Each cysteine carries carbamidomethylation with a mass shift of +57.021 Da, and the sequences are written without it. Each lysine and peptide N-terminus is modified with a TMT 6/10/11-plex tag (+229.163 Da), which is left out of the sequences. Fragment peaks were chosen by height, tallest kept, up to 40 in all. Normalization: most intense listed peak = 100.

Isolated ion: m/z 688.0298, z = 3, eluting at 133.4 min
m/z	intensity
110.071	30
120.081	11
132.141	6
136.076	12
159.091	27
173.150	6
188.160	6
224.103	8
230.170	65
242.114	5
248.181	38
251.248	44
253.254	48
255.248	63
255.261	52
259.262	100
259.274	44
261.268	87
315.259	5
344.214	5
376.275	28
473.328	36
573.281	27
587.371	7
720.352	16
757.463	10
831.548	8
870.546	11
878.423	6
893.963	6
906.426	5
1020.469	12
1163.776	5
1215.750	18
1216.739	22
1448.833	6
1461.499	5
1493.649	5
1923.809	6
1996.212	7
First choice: NNDFWNPGSLTNPK (firm)
Modified residues: only the fixed ones; Chemical formula: C87[13C]8H142N22[15N]2O27; Precursor error: -0.5 ppm; Matched intensity: 26%; Cleavages seen: 8 of 13; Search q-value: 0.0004; Species: Mytilus galloprovincialis
Peak identities:
110.071	30	none
120.081	11	imm(F)
132.141	6	none
136.076	12	none
159.091	27	imm(W)
173.150	6	none
188.160	6	none
224.103	8	none
230.170	65	intact tag
242.114	5	none
248.181	38	none
251.248	44	none
253.254	48	none
255.248	63	none
255.261	52	none
259.262	100	none
259.274	44	none
261.268	87	none
315.259	5	none
344.214	5	b(1)
376.275	28	y(1)
473.328	36	y(2)
573.281	27	b(3)
587.371	7	y(3)
720.352	16	b(4)
757.463	10	none
831.548	8	none
870.546	11	none
878.423	6	none
893.963	6	none
906.426	5	b(5)
1020.469	12	b(6)
1163.776	5	none
1215.750	18	none
1216.739	22	none
1448.833	6	none
1461.499	5	none
1493.649	5	none
1923.809	6	none
1996.212	7	none

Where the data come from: The sample comes from Mytilus galloprovincialis. Recorded for this sample: material: oocytes; multiplexed conditions: seawater control, DMSO 1.5 M, ethylene glycol 1.5 M, each cryoprotectant with flash freezing or monitored slow freezing; fraction: 7. Digestion of the proteins employed trypsin. Spectra were acquired on LTQ Orbitrap Elite.